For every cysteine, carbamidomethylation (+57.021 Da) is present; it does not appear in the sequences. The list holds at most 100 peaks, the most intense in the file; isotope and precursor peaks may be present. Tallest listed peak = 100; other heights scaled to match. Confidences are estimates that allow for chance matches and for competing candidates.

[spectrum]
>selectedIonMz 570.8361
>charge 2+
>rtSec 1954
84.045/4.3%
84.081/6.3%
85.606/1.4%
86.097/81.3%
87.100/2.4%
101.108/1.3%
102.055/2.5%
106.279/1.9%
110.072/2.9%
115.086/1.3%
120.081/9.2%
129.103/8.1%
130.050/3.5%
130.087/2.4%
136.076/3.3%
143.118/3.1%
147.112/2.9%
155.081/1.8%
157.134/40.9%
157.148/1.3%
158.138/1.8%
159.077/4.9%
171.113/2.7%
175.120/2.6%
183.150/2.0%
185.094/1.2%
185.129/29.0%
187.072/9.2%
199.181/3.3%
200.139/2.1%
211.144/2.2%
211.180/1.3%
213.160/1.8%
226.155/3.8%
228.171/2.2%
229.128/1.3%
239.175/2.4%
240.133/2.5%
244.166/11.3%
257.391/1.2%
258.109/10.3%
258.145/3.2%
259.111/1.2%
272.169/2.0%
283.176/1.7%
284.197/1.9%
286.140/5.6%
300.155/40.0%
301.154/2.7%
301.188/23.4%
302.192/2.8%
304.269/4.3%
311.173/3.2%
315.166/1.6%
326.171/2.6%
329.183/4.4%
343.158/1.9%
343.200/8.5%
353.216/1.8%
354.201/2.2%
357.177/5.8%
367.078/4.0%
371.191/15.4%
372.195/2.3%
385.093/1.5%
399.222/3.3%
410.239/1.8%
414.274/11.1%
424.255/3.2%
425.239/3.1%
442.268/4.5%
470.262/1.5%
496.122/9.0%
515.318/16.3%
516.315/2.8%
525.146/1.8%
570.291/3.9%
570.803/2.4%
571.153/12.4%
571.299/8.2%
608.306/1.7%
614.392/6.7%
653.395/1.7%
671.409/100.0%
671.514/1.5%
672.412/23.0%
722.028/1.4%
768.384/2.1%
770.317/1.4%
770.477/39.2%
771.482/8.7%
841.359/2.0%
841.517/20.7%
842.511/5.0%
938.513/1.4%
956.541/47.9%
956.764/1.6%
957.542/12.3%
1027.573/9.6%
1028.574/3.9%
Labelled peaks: 147.112 [y1 +K], 244.166 [y2 +P], 301.188 [y3 +G], 414.274 [y4 +L], 515.318 [y5 +T], 614.392 [y6 +V], 671.409 [y7 +G], 770.477 [y8 +V], 841.517 [y9 +A], 956.541 [y10 +D], 1027.573 [y11 +A], 185.129 [b2 +LA], 300.155 [b3 +D], 371.191 [b4 +A], 470.262 [b5 +V], 129.103 [y1-H2O], 130.087 [y1-NH3], 226.155 [y2-H2O], 283.176 [y3-H2O], 653.395 [y7-H2O], 157.134 [a2], 343.200 [a4], 442.268 [a5], 143.118 [internal-AV-CO], 155.081 [internal-GP], 159.077 [internal-AD-CO], 171.113 [internal-AV], 187.072 [internal-AD], 240.133 [internal-GVT-H2O], 258.109 [internal-ADA], 258.145 [internal-GVT], 286.140 [internal-DAV], 357.177 [internal-ADAV], 84.081 [immonium K-NH3], 86.097 [immonium L/I], 101.108 [immonium K], 87.100 [immonium L/I isotope], 158.138 [a2 isotope], 259.111 [internal-ADA isotope], 302.192 [y3 isotope], 372.195 [b4 isotope], 672.412 [y7 isotope], 771.482 [y8 isotope], 957.542 [y10 isotope], 1028.574 [y11 isotope]
ID: LADAVGVTLGPK
Reliability: 99%
Runners-up: nothing close
Mods: none; Share of listed intensity explained: 80%; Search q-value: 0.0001; Protein match: Heat shock protein HSP60 (TGGT1_247550, A0A125YNH1); Residues: 45-56; Protein's organism: Toxoplasma gondii; Residues the ladder does not order: none

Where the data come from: The sample comes from Toxoplasma gondii GT1. Sample details: material: tachyzoites. Proteins were subjected to digestion with trypsin. Instrument = Q Exactive.